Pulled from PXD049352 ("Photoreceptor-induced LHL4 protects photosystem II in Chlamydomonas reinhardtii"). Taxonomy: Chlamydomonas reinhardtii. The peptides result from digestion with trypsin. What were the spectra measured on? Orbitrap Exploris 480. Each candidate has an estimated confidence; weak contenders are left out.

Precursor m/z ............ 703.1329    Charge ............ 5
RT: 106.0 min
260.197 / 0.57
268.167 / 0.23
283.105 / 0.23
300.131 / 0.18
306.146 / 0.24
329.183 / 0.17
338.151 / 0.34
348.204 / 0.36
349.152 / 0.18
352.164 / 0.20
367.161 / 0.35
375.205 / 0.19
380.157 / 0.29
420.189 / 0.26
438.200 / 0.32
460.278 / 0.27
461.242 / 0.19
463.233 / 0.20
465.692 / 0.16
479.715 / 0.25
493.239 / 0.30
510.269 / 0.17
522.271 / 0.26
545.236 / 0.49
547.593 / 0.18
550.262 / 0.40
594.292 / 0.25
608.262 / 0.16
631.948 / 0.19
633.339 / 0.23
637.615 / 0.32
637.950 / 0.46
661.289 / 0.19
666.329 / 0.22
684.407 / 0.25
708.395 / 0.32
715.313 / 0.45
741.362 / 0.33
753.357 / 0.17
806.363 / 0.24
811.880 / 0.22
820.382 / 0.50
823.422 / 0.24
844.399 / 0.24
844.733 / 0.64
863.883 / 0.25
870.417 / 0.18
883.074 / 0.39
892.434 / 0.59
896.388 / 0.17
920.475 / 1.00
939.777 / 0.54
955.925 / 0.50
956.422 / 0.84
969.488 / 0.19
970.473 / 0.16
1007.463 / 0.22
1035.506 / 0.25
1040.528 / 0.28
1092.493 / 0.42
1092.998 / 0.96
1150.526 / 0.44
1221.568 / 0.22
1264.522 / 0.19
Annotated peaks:
ion	m/z
y8	920.475
y21 2+ iso1	1092.998
b20 2+ iso1	956.422
y24 3+ iso1	844.733
y2	260.197
b20 2+	955.925
y10	1150.526
y21 2+	1092.493
b7-NH3	550.262
int(PLH)	348.204
y6	708.395
b6-NH3	493.239
b5-NH3	380.157
y4	460.278
y9	1035.506
y24 3+	844.399
y7	823.422
int(GPL)	268.167
b4-NH3	283.105
y11	1221.568
int(DPLH)	463.233
int(PDTFAE)	661.289
int(FAEL)	461.242
b4	300.131
b9	753.357
b6	510.269
Assignment: ANGGPLGEGLDPLHPGGAFDPLGLADDPDTFAELK plus a calcium ion in place of two protons (+37.947 Da), site not determined
Estimated probability: 40%
Neutral mass: 3510.628 Da